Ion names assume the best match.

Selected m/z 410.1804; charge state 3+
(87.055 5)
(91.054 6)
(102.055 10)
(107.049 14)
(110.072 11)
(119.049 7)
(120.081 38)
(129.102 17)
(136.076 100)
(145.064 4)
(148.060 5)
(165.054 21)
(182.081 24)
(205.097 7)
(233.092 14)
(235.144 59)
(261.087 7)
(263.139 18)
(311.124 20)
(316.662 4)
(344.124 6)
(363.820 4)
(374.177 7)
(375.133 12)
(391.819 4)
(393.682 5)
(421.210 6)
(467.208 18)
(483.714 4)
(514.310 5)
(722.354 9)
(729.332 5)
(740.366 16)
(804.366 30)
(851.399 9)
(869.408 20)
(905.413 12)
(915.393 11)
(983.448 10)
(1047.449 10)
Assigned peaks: y1 +Y = 182.081 | b5++ = 316.662 | b6++ +D = 374.177 | b7 +G = 804.366 | b8++ +E = 467.208 | b9 +N = 1047.449 | b6-H2O = 729.332 | b7-CH4SO = 740.366 | b7-H2O++ = 393.682 | b8-CH4SO = 869.408 | b8-H2O = 915.393 | b9-CH4SO = 983.448 | imm. N = 87.055 | imm. E = 102.055 | imm. Y = 136.076
Sequence: KM[Oxidation]RAEDGENY
Assignment confidence: 99%
Formula: C49H77N15O20S
Calculated mass: 1227.5190 Da
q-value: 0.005
Protein: Tubulin-specific chaperone A (TBCA, O75347)
Residues: 39-48
Protein's organism: Homo sapiens
Residues whose order the peaks leave open: K1-E5

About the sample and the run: Sample from Homo sapiens. Experimental condition: extract: MHC class I immunoprecipitated peptides. The peptides were measured without protease digestion. Note that the instrument was orbitrap.